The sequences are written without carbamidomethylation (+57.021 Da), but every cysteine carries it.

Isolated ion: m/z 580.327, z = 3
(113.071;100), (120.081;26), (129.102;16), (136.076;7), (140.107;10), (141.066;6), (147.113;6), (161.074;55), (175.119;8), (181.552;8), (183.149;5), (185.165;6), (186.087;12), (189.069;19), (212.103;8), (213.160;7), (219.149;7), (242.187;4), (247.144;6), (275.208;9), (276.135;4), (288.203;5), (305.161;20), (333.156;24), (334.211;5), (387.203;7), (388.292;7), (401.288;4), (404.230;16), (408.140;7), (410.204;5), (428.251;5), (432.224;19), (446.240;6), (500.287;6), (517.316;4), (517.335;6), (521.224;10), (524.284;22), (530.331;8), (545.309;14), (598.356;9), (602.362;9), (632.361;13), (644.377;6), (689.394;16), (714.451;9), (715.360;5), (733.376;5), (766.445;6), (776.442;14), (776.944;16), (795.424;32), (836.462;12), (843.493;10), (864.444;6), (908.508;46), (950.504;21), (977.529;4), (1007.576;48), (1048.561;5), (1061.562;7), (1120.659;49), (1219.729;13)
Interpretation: QNK[+56.0262]LEQVEK[+56.0262]ELLR (40%); else something unlisted (60%)
Observed mass: 1737.959 Da
Assigned peaks:
(113.071;100) "?", (120.081;26) "?", (129.102;16) "?", (136.076;7) "?", (140.107;10) "?", (141.066;6) "?", (147.113;6) "?", (161.074;55) "?", (175.119;8) "y1", (181.552;8) "?", (183.149;5) "?", (185.165;6) "?", (186.087;12) "?", (189.069;19) "?", (212.103;8) "?", (213.160;7) "?", (219.149;7) "?", (242.187;4) "?", (247.144;6) "?", (275.208;9) "?", (276.135;4) "?", (288.203;5) "y2", (305.161;20) "?", (333.156;24) "?", (334.211;5) "?", (387.203;7) "?", (388.292;7) "?", (401.288;4) "y3", (404.230;16) "?", (408.140;7) "?", (410.204;5) "b3-NH3", (428.251;5) "?", (432.224;19) "?", (446.240;6) "?", (500.287;6) "?", (517.316;4) "?", (517.335;6) "?", (521.224;10) "?", (524.284;22) "?", (530.331;8) "y4", (545.309;14) "?", (598.356;9) "?", (602.362;9) "?", (632.361;13) "?", (644.377;6) "?", (689.394;16) "?", (714.451;9) "y5", (715.360;5) "?", (733.376;5) "?", (766.445;6) "?", (776.442;14) "?", (776.944;16) "?", (795.424;32) "?", (836.462;12) "?", (843.493;10) "y6", (864.444;6) "?", (908.508;46) "?", (950.504;21) "?", (977.529;4) "?", (1007.576;48) "?", (1048.561;5) "?", (1061.562;7) "?", (1120.659;49) "?", (1219.729;13) "?"

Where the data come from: Species in the dataset: Escherichia coli and Homo sapiens. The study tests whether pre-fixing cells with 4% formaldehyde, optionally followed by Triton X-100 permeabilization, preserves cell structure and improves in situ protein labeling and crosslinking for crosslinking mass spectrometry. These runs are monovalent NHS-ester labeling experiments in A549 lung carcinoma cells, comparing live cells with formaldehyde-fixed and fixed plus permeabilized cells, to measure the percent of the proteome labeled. Digestion was done with trypsin. Fragmentation was carried out by HCD, with Orbitrap Eclipse as the instrument.